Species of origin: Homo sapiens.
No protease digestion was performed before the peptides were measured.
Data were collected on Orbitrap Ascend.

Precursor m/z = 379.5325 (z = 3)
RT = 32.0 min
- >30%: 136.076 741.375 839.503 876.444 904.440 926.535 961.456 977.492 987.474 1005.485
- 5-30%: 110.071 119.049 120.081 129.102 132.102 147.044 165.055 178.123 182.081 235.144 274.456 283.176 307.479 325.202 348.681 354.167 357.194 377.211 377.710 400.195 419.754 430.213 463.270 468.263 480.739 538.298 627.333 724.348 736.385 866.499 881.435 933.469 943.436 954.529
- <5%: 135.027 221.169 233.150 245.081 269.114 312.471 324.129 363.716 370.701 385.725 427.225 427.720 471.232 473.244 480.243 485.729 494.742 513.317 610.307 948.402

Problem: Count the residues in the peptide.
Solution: The peptide has 9 residues.

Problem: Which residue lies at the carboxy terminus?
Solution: Leucine or isoleucine, written L/I.

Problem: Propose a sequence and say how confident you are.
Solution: NREARNYTL
Conf.: very high, 99%

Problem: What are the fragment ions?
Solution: 132.102 (y1); 136.076 (Y immonium); 233.150 (y2); 400.195 (b3); 471.232 (b4); 610.307 (b5-NH3); 627.333 (b5); 724.348 (b6-NH3); 741.375 (b6); 876.444 (a7); 904.440 (b7); 977.492 (a8); 987.474 (b8-H2O); 1005.485 (b8)

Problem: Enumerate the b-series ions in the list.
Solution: b3, b4, b5, b6, b7 and b8.

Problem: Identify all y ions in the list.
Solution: y1 and y2.

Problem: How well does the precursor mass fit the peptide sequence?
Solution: The computed m/z is 379.5317; the error is therefore +2.0 ppm.

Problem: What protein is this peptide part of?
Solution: UPF0711 protein C18orf21 (C18orf21, Q32NC0), residues 74 to 82.